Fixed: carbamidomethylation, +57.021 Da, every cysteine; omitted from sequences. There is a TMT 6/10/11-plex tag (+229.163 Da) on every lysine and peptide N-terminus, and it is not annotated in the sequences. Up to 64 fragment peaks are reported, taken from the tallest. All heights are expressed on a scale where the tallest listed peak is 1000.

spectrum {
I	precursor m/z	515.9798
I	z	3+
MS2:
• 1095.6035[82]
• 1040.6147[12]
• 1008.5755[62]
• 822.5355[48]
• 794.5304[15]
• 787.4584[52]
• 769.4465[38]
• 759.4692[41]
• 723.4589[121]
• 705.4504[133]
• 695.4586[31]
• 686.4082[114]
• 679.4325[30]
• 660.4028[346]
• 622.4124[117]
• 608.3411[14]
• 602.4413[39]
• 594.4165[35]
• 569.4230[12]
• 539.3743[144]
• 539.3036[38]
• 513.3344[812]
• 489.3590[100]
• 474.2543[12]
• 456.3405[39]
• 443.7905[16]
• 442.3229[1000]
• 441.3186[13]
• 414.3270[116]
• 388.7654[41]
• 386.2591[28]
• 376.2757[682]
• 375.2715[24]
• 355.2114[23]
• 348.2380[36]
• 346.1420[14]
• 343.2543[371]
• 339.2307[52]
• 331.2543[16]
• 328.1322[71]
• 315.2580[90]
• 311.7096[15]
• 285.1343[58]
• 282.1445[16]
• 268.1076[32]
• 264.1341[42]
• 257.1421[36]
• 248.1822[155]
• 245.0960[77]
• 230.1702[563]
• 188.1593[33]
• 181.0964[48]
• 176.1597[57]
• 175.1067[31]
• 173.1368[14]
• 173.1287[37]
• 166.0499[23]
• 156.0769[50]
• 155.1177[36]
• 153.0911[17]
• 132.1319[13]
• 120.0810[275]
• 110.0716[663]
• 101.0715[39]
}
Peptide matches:
1. LVPM(+15.99)TVFHK (confidence 99%)
PTMs: oxidation on M4 | Monoisotopic mass: 1544.9155 Da | Intensity explained: 78% | Source protein: Prolyl endopeptidase-like (PREPL, Q4J6C6) | Location: 455-463 | Neutral mass: 1544.918 Da
Fragment assignments: imm(H) (110.0716), imm(F) (120.0810), whole tag (230.1702), int(PM(+15.99)) (245.0960), int(FH-CO) (257.1421), int(FH) (285.1343), a1 (315.2580), int(PM(+15.99)T-H2O) (328.1322), b1 (343.2543), int(PM(+15.99)T) (346.1420), y1 (376.2757), a2 (414.3270), b2 (442.3229), y2 (513.3344), b3 (539.3743), b4-CH4SO (622.4124), y3 (660.4028), b4 (686.4082), b5-CH4SO (723.4589), y4 (759.4692), b5-H2O (769.4465), b5 (787.4584), y7-CH4SO (1040.6147)

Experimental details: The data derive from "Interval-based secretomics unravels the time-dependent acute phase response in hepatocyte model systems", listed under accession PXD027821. Species sampled: Homo sapiens. The study measures time-resolved protein secretion of the hepatocyte cell lines HepG2 and HepaRG after acute-phase stimulation with IL1b or IL6, using short serum-free collection windows over several days. It also tests ADAM and matrix metalloprotease inhibitors, such as TAPI-0, for their effect on cell surface shedding. Samples were multiplexed with TMT labels. The sample was digested using trypsin. Acquisition instrument: Q Exactive.